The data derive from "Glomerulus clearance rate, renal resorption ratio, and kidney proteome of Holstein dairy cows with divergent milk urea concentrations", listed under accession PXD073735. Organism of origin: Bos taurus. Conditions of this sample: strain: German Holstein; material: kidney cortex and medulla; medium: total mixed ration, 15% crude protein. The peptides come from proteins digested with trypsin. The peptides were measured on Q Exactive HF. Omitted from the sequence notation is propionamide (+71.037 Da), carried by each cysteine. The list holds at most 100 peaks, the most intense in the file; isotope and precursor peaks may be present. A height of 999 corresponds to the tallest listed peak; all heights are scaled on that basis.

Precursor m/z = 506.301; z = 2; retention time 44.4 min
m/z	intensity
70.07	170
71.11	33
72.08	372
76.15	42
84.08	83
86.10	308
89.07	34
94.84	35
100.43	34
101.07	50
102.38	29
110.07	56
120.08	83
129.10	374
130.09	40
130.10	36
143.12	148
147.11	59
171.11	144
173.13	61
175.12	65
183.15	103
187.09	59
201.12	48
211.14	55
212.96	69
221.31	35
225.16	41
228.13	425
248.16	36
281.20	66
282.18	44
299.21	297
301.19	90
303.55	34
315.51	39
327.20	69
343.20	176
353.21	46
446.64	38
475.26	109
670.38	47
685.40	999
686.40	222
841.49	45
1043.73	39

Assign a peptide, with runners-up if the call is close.
1. GLGVPIAAASR	almost certain, 98%

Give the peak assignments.
ion	m/z
Imm-P	70.07
Imm-V	72.08
Imm-L/I	86.10
a2	143.12
b2	171.11
y1	175.12
internal PI-28	183.15
internal PI	211.14
b3	228.13
internal PIA	282.18
a4	299.21
b4	327.20
y7^2	343.20
y5	475.26
y7	685.40
y7 iso1	686.40
y9	841.49